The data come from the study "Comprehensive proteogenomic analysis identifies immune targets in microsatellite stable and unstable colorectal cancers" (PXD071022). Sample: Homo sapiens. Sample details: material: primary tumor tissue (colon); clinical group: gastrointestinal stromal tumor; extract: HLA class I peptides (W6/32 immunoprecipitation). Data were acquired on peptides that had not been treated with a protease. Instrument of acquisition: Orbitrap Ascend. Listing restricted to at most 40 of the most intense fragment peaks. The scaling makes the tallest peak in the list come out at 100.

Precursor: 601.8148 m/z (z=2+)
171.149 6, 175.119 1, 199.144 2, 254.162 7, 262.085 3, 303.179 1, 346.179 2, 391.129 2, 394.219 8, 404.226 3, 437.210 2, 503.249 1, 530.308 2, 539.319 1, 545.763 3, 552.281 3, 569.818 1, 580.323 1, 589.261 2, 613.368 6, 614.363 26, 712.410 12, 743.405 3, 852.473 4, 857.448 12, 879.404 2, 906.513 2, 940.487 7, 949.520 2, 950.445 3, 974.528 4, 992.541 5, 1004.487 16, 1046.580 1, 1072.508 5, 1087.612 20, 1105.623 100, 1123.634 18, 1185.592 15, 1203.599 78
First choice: VVM(ox)NEPITQR [confident, 99%]
Chemical formula: C50H87N15O17S | Calculated monoisotopic mass: 1201.6125 Da | Error: +2.1 ppm | Bonds covered: 8 of 9 | From protein: FRAS1-related extracellular matrix protein 1 (FREM1, Q5H8C1) | Position in protein: 62-71 | Measured neutral mass: 1201.615 Da
Matched peaks: 171.149 a2, 175.119 y1, 199.144 b2, 303.179 y2, 346.179 b3, 404.226 y3, 552.281 y9++, 569.818 prec-CH4SO++, 589.261 b5, 614.363 y5, 743.405 y6, 857.448 y7, 940.487 y8-CH4SO, 1004.487 y8